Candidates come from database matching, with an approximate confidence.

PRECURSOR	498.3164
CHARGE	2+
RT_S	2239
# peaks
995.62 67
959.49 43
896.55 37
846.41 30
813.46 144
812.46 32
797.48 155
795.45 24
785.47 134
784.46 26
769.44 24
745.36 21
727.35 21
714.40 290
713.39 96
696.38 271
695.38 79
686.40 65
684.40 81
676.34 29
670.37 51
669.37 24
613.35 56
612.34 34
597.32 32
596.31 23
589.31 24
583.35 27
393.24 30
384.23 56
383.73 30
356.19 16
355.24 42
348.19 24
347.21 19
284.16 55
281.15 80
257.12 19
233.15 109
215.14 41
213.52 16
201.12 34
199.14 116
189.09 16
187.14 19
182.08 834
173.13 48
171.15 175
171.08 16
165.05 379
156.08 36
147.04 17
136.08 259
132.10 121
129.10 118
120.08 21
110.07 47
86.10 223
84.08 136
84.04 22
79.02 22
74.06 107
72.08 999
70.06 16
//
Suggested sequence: VVITKVVTH
Match probability: 0.99
Lower-ranked matches: none
PTMs: none
Formula: C46H82N12O12
Calculated monoisotopic mass: 994.6175 Da
Error: +0.7 ppm
Explained intensity: 36%
Bonds covered: 7 of 8
Taxon: Homo sapiens
Order not shown by the fragments: K5-V6
Fragment ions: 72.08 = Imm-V; 74.06 = Imm-T; 84.08 = Imm-K-NH3; 86.10 = Imm-L/I; 110.07 = Imm-H; 156.08 = y1; 171.15 = a2; 199.14 = b2; 257.12 = y2; 356.19 = y3; 583.35 = y5; 684.40 = y6; 797.48 = y7; 896.55 = y8; 995.62 = parent

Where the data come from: Organisms in this study: Homo sapiens and Human immunodeficiency virus 1. Sample conditions: strain: CD4.221-C*12:02; material: B lymphoblastoid cells; treatment: HIV-1 NL4-3 infection; genotype: virus wild type; time: 3 days post infection; extract: HLA class I peptides (W6/32 immunoprecipitation); fraction: odd fraction pool. No protease digestion was performed before the peptides were measured. The peptides were measured on Q Exactive HF.